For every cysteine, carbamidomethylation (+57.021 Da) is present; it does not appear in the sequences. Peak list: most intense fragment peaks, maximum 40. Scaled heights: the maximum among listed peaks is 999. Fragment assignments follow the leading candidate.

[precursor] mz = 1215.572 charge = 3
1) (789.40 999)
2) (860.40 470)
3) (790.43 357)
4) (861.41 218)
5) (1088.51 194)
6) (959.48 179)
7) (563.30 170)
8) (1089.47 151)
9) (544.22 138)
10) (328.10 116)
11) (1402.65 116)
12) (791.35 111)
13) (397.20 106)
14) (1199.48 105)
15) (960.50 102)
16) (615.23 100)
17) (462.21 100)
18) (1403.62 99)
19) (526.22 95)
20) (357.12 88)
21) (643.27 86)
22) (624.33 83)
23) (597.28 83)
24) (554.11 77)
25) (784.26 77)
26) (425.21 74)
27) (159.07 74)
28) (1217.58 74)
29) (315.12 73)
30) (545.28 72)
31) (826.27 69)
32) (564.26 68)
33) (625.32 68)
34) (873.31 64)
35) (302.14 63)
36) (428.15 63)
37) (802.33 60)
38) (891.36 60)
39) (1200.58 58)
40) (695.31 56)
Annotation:
y4	462.21
y5	563.30
y7	789.40
y8	860.40
y9	959.48
y10	1088.51
y12	1402.65
b8	891.36
y3-H2O	357.12
y11-NH3	1199.48
b7-H2O	802.33
W immonium	159.07
y5 13C	564.26
y7 13C	790.43
y8 13C	861.41
y9 13C	960.50
y10 13C	1089.47
y11-NH3 13C	1200.58
y12 13C	1403.62
Sequences that fit:
1. EETTETEAKPAVEVQAEGEDVWQEVAPETSEVK | 0.90
Modifications: none
Molecular formula: C155H242N38O63
Theoretical neutral mass: 3643.6901 Da
Share of listed intensity explained: 68%
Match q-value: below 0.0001
Source protein: ATP-binding region, ATPase-like (Tery_4127, Q10X89)
Position in protein: 393-425
Organism: Trichodesmium erythraeum
Measured neutral mass: 3643.694 Da
Stretches of unproven order: E1-A8, K9-V21, W22-Q23, P27-E28, S30-K33

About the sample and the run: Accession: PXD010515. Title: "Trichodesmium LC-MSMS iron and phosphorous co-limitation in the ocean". The biological material was derived from Trichodesmium erythraeum IMS101. Recorded for this sample: strain: IMS101. Protease: trypsin. Instrument of acquisition: Orbitrap Fusion. Fragment m/z values are accurate only to about 0.5.